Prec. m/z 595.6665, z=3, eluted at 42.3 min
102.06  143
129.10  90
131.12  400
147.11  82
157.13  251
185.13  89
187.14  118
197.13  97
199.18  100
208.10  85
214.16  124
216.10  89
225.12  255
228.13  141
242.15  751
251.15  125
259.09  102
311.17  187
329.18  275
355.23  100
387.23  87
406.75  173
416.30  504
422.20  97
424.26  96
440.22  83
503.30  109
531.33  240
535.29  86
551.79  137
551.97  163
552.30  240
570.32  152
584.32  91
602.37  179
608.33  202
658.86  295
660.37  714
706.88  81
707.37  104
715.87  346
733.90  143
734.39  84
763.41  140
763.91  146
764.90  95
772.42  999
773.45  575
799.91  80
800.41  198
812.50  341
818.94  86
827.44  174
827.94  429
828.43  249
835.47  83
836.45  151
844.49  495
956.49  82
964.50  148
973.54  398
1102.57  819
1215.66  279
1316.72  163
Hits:
  IQLNTIEEAIEDIRK - 99%
Elemental formula: C77H133N21O27; Theoretical neutral mass: 1783.9680 Da; Protein: 3,4-dihydroxy-2-butanone 4-phosphate synthase (ribB, F0RDB2); Position in protein: 5-19; Organism: Cellulophaga lytica; Order taken from the database: I13-R14
Fragment matches: {"E immonium": 102.06, "y1-H2O": 129.10, "y1": 147.11, "int(AI-CO)": 157.13, "int(AI)": 185.13, "a2": 214.16, "int(NT)": 216.10, "b2-NH3": 225.12, "int(LN)": 228.13, "b2": 242.15, "int(EE)": 259.09, "int(LNT-H2O)": 311.17, "int(LNT)": 329.18, "b3": 355.23, "y6++": 387.23, "y3": 416.30, "y4": 531.33, "y9++": 551.79, "b5": 570.32, "y10++": 608.33, "y11++": 658.86, "y5": 660.37, "y12-H2O++": 706.88, "y12-NH3++": 707.37, "y12++": 715.87, "y13-H2O++": 763.41, "y13-NH3++": 763.91, "y13++": 772.42, "y6": 773.45, "y14-H2O++": 827.44, "y14-NH3++": 827.94, "y14++": 836.45, "y7": 844.49, "y8": 973.54, "y9": 1102.57, "y10": 1215.66, "y11": 1316.72}

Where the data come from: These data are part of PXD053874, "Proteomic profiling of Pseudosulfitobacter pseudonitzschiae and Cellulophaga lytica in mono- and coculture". Organisms in this study: Cellulophaga lytica and Pseudosulfitobacter pseudonitzschiae. Sample conditions: material: cells from agar colonies; medium: RMAR agar (1.2% agar). Proteins were subjected to digestion with trypsin. Spectra from Orbitrap Exploris 480, fragmentation method HCD.